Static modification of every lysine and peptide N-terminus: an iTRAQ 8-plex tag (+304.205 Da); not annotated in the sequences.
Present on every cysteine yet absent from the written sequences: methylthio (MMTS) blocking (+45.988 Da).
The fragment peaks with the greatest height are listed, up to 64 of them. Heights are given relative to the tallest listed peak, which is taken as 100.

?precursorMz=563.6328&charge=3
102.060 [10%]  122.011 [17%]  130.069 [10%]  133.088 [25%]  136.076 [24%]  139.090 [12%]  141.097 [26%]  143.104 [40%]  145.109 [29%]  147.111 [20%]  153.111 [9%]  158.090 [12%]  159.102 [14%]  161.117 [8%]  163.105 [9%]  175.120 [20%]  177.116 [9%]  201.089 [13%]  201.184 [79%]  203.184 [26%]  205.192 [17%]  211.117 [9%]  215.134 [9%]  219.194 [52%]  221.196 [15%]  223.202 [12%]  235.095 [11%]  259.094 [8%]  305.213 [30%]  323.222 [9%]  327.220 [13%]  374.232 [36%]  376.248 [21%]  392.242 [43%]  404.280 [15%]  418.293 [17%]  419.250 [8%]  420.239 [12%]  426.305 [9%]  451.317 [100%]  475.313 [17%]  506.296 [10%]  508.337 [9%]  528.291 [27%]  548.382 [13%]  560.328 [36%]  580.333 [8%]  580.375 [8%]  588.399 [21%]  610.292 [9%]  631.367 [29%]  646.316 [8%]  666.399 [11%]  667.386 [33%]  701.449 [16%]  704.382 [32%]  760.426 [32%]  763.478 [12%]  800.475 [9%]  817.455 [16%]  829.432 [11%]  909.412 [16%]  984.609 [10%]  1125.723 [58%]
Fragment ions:
305.213  intact tag
392.242  b1+
451.317  y1+
560.328  b3+
631.367  b4+
667.386  y3+
760.426  b5+
909.412  b6+
Hits:
#1 SPAAECLSEK (confidence 0.99)
Mods: only the fixed ones; Elemental formula: C57[13C]14H121N17[15N]2O23S2; Monoisotopic mass: 1687.8735 Da; Precursor mass error: +1.8 ppm; Intensity explained: 24%; Bonds covered: 7 of 9; Protein: Heat shock protein 75 kDa, mitochondrial (TRAP1, Q12931); Species: Homo sapiens

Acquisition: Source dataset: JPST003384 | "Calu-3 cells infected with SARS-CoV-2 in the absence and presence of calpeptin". This one is from Homo sapiens. The sample: strain: Calu-3; material: cells. Proteolysis was carried out with trypsin. Instrument used: TripleTOF 5600.